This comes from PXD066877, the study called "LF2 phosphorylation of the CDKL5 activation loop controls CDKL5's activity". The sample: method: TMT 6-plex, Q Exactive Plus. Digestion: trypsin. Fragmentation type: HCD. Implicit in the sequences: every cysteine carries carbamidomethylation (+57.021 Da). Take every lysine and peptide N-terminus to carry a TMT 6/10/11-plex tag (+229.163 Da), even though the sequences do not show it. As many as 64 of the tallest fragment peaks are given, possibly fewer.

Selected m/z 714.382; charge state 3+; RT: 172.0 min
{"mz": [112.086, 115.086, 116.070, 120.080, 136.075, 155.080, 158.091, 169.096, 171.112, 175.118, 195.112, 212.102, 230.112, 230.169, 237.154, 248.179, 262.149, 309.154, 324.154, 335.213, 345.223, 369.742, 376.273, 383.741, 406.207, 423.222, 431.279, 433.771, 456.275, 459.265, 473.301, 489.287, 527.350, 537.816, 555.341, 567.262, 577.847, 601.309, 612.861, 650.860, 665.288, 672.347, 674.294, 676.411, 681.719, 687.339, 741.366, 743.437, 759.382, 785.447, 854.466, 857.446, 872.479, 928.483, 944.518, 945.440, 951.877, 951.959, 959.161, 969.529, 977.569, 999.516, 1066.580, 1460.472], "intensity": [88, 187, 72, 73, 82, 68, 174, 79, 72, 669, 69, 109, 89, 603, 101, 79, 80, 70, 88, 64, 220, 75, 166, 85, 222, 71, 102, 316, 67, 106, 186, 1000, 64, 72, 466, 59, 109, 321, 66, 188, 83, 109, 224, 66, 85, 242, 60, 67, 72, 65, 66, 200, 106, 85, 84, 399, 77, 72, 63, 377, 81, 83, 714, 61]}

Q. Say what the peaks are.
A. y1 at 175.118; y3 at 345.223; y7 at 743.437; y8 at 872.479; y9 at 969.529; y10 at 1066.580; b2 at 473.301; b2^2 at 237.154; b4^2 at 335.213; b5^2 at 383.741; y1-NH3 at 158.091; y8-H2O at 854.466; b2-NH3 at 456.275; b3-NH3 at 555.341; b7-H3PO4 at 977.569; b7-H3PO4^2 at 489.287; b8-H3PO4^2 at 537.816; b10-H3PO4^2 at 650.860; b13-H3PO4^2 at 785.447; precursor-H3PO4^3 at 681.719; int(VA) at 171.112; int(PP) at 195.112; int(PPE) at 324.154; int(PPEV) at 423.222; R-NH3 immonium at 112.086; intact tag at 230.169

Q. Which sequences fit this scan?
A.
- SRVPPQT(ph)PPEVVAEVAR, secure